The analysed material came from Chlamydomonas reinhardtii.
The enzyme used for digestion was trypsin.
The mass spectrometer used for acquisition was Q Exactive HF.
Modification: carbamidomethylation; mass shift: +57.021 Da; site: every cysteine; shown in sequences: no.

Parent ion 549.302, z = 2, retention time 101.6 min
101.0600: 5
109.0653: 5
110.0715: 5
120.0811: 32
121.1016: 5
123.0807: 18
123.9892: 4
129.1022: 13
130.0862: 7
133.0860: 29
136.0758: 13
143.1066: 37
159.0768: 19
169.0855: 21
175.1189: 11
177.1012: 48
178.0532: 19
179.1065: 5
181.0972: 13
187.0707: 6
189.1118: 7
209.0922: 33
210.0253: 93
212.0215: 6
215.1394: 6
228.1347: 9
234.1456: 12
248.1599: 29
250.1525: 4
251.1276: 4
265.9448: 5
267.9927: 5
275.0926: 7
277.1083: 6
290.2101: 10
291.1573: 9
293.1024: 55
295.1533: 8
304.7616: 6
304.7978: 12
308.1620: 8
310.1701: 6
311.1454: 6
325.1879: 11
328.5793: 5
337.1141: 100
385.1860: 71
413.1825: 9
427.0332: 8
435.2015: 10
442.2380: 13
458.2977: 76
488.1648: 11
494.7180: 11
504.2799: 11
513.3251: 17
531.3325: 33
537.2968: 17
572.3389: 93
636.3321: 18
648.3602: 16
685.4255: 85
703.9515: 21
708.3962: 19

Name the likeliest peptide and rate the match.
[-17.0265]-QPGFINPITK
Probability correct: 99%

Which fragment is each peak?
572.3389 -> y5, 685.4255 -> y6, 458.2977 -> y4, 385.1860 -> a4, 209.0922 -> b2, 120.0811 -> F immonium, 248.1599 -> y2, 129.1022 -> y1-H2O, 181.0972 -> a2, 325.1879 -> int. INP, 413.1825 -> b4, 130.0862 -> y1-NH3

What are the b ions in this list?
b2 and b4.

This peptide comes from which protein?
Adenine/guanine permease AZG1 (CHLRE_06g260700v5, A0A2K3DMN4), residues 409 to 418.